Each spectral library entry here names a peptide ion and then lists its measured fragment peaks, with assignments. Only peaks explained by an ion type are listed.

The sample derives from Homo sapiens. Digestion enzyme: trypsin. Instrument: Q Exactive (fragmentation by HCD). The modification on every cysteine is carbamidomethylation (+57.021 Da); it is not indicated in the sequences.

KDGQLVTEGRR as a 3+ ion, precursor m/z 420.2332
101.071 5 Imm-Q
101.107 1 a1
112.087 5 Imm-R-17
173.055 1 internal DG
175.119 21 y1
186.087 7 internal GQ
194.624 13 y3^2
226.118 3 b2-18
227.102 4 b2-17
244.128 1 b2
283.139 1 b3-18
299.171 2 internal GQL
301.114 14 internal DGQ
309.669 3 y5^2
359.203 6 y6^2
371.215 2 y3-17
388.241 6 y3
412.182 4 b4-17
414.198 5 internal DGQL
414.227 1 p-18^3
414.557 23 p-17^3
415.744 10 y7^2
429.209 2 b4
471.261 3 y8-17^2
479.774 4 y8^2
499.277 2 y4-18
499.775 4 y9-17^2
500.256 2 y4-17
508.285 80 y9^2
517.283 3 y4
525.266 2 b5-17
542.291 2 b5
556.793 5 y10-18^2
565.798 100 y10^2
600.317 1 y5-18
601.304 16 y5-17
618.330 9 y5
700.370 10 y6-17
717.396 5 y6
813.455 7 y7-17
830.480 1 y7
Estimated confidence: 99%

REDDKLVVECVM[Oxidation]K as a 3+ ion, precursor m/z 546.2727
101.108 3 Imm-K
102.055 5 Imm-E
129.102 84 y1-18
130.086 19 y1-17
133.043 7 Imm-C(cam)
147.113 24 y1
171.149 13 internal VV-28
185.165 23 internal LV-28
199.144 6 internal VV
201.123 5 internal VE-28
213.160 10 internal LV
229.118 3 internal VE
230.150 13 y2-64
286.150 5 b2
290.080 5 internal EC
294.148 26 y2
313.647 18 b5-18^2
322.653 7 b5^2
329.217 7 y3-64
370.190 82 b6-18^2
371.137 7 internal VEC-18
379.195 56 b6^2
389.148 17 internal VEC
393.216 11 y3
401.178 35 b3
428.729 39 b7^2
478.262 5 b8^2
488.216 7 internal VVEC
489.249 18 y4-64
499.177 7 b4-17
516.204 71 b4
524.939 14 p-64^3
553.246 23 y4
618.290 33 y5-64
622.801 6 b10^2
627.274 7 b5-17
644.298 100 b5
664.276 9 y5-18
682.288 46 y5
717.358 66 y6-64
729.388 15 a6
739.370 13 b6-18
757.382 33 b6
781.356 79 y6
816.426 44 y7-64
828.454 6 a7
856.450 12 b7
880.424 36 y7
929.506 7 y8-64
955.514 4 b8
993.506 6 y8
Estimated confidence: 99%